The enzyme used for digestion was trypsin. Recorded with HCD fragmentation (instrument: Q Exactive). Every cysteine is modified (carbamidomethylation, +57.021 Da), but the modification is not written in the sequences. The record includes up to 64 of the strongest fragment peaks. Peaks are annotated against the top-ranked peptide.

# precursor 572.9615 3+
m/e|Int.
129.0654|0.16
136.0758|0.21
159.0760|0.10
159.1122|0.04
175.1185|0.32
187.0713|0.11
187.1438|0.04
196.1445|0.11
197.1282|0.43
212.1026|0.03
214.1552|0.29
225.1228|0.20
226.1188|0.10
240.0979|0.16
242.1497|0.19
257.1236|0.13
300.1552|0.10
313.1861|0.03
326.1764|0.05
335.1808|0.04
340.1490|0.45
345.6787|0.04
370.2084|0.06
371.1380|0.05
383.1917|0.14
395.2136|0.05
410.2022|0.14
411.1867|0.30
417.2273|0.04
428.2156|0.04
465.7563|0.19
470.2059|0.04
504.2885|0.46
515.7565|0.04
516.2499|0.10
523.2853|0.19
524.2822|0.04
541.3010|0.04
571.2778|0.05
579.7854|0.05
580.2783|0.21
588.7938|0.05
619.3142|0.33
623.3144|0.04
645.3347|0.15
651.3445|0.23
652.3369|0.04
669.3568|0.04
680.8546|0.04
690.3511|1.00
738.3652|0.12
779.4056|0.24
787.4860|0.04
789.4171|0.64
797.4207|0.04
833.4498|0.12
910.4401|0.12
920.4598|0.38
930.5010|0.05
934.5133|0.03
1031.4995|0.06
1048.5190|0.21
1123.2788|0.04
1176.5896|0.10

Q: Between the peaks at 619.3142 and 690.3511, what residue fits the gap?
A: The residue mass of alanine (A) is 71.0371, which matches the gap of 71.0369.

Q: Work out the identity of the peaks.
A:
- 175.1185: y1
- 504.2885: y4
- 619.3142: y5
- 690.3511: y6
- 345.6787: y6^2
- 789.4171: y7
- 395.2136: y7^2
- 920.4598: y8
- 1048.5190: y9
- 1176.5896: y10
- 588.7938: y10^2
- 645.3347: y11^2
- 680.8546: y12^2
- 738.3652: y13^2
- 242.1497: b2
- 428.2156: b4
- 541.3010: b5
- 669.3568: b6
- 797.4207: b7
- 1031.4995: y9-NH3
- 515.7565: y9-H2O^2
- 516.2499: y9-NH3^2
- 579.7854: y10-H2O^2
- 580.2783: y10-NH3^2
- 225.1228: b2-NH3
- 340.1490: b3-NH3
- 410.2022: b4-H2O
- 411.1867: b4-NH3
- 523.2853: b5-H2O
- 651.3445: b6-H2O
- 652.3369: b6-NH3
- 779.4056: b7-H2O
- 910.4401: b8-H2O
- 214.1552: a2
- 159.0760: int DA-CO
- 187.0713: int DA
- 257.1236: int QQ
- 300.1552: int LDA
- 313.1861: int ALQ
- 370.2084: int LQQ

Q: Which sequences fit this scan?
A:
1. QLDALQQMVADSNKR - 99%

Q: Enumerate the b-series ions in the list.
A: b2, b4, b5, b6 and b7.

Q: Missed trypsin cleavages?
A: Missed after K14; count 1.

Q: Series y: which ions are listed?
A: y1, y4, y5, y6, y7, y8, y9, y10, y11, y12 and y13.

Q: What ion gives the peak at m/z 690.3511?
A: m/z 690.3511 is y6: the last 6 residues (ADSNKR), charge 1+.